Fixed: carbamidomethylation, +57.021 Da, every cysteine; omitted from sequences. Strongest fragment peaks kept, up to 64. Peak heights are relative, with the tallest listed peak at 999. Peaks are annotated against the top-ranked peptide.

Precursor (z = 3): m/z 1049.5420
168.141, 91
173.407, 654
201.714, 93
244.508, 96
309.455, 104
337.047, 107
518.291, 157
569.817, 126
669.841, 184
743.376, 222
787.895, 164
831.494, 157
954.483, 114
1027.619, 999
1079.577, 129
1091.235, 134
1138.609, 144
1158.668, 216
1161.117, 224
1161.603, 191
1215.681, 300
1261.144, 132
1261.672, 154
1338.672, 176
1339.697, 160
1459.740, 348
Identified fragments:
518.291 y6
831.494 y9
1027.619 y11
1158.668 y12
1215.681 y13
1459.740 y15
954.483 b11
1138.609 b13
1338.672 b15-H2O
Likeliest peptide: APTDGGVAALTLAMSFAIDEGMPVTLVSGLGGK (0.90)
PTMs: none; Elemental formula: C138H228N34O45S2; Monoisotopic mass: 3145.6039 Da; Mass error: +0.1 ppm; Explained intensity: 47%; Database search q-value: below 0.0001; Source protein: 4-(Hydroxymethyl)benzenesulfonate dehydrogenase TsaD1 (tsaD1, A0A0D8FVS9); Location: 184-216

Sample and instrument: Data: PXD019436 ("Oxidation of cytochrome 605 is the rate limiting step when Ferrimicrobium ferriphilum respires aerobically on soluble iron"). Organism of origin: Ferrimicrobium acidiphilum DSM 19497. Recorded for this sample: strain: DSM 19497; material: cells. The protease used was trypsin. Instrument used: Orbitrap Fusion. Fragmentation used: HCD.